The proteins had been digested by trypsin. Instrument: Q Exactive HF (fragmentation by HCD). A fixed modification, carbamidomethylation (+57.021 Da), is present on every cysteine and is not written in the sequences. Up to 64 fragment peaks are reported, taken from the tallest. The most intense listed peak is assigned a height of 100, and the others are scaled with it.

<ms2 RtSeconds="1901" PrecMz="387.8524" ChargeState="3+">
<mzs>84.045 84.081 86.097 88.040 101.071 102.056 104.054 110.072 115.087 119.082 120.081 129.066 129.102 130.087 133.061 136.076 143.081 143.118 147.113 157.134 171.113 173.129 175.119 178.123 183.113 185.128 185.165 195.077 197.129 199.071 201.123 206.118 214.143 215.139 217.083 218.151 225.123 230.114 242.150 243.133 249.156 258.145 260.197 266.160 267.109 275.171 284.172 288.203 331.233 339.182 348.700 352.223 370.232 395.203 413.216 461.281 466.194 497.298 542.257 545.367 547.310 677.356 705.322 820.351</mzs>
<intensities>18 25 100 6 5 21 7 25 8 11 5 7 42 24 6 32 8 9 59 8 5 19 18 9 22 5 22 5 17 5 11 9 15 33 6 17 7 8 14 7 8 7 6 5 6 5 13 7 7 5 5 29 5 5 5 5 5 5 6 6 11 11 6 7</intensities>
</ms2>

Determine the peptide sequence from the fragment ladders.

The precursor ion (m/z 387.8524, charge 3+) has a neutral mass of 1160.535 Da.

y-ion ladder, read starting at the C-terminus, from H2O plus a proton (19.018):
y1 147.113: +128.095 = K
y2 284.172: +137.059 = H
y3 413.216: +129.044 = E
y4 542.257: +129.041 = E
y5 705.322: +163.065 = Y
y6 820.351: +115.029 = D
Spacing between the final y ion and MH+: 341.19 = a gap, left open

Partial sequence: [341.19 Da]DYEEHK.

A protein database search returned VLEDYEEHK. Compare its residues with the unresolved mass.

341.19: VLE, 341.195 by calculation
The whole peptide comes to 1160.535 Da, against 1160.535 measured.

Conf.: 0.99
Peaks accounted for:
86.097,imm L/I
147.113,y1
129.102,y1-H2O
136.076,imm Y
110.072,imm H
84.081,imm K-NH3
130.087,y1-NH3
185.165,a2
102.056,imm E
84.045,imm E-H2O
284.172,y2
820.351,y6
88.040,imm D
542.257,y4
705.322,y5
466.194,y7-H2O++
266.160,y2-H2O
395.203,y3-H2O
413.216,y3